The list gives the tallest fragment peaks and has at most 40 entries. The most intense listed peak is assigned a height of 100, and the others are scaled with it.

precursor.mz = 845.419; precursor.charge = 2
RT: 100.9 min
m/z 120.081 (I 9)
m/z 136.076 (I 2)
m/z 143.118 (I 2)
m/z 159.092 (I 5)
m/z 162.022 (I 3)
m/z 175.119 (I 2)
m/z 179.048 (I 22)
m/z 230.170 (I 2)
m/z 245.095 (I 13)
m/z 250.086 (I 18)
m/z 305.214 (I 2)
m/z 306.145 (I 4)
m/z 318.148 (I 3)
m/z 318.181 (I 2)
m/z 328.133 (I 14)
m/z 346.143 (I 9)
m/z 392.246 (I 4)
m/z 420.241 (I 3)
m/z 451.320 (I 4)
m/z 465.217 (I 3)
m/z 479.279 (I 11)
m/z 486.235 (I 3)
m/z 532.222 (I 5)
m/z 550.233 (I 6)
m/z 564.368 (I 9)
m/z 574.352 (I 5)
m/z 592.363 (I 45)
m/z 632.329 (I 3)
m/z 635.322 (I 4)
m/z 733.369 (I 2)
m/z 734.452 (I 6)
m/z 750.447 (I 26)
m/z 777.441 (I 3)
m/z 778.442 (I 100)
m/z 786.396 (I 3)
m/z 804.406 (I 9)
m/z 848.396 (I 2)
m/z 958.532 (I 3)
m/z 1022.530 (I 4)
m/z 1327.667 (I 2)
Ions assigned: 179.048 y1, 250.086 y2, 392.246 b1, 479.279 b2, 592.363 b3, 778.442 b4, 1022.530 b6, 1327.667 b9, 848.396 y8-64, 574.352 b3-18, 958.532 b6-64, 564.368 a3, 750.447 a4, 245.095 internal-PM(ox), 306.145 internal-TFG, 318.181 internal-FGL, 328.133 internal-PM(ox)T-18, 346.143 internal-PM(ox)T, 532.222 internal-WPM(ox)T, 550.233 internal-PM(ox)TFG, 120.081 imm F, 159.092 imm W, 305.214 intact tag
Sequence: (tmtpro)-SSLWPM(ox)TFGLAC(cam)
Estimated confidence: 90%
Other contenders: (tmtpro)-SSLWP(ox)MTFGLAC(cam) [5%]
Modifications: a TMTpro tag on the N-terminus, oxidation on M6 and carbamidomethylation on C12 | Molecular formula: C70[13C]7H117N15[15N]2O21S2 | Calculated monoisotopic mass: 1688.8227 Da | Share of listed intensity explained: 85% | Cleavages seen: 8 of 11 | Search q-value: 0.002 | Source protein: NADH dehydrogenase [ubiquinone] iron-sulfur protein 7, mitochondrial (Ndufs7, F7ELE5) | Protein's organism: Rattus norvegicus | Precursor neutral mass: 1688.823 Da | Specificity: one end was not made by the enzyme | Order not fixed by the main ion series: P5-M6, T7-G9

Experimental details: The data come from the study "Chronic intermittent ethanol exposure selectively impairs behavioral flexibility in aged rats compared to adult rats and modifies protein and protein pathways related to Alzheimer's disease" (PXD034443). In terms of species, the sample is from Rattus norvegicus. Sample conditions: material: hippocampus; time: young adult (8 weeks old at start); tmt mix: ethanol gavage and water gavage rats; fraction: 15. The digesting enzyme was trypsin. Instrument: Q Exactive HF.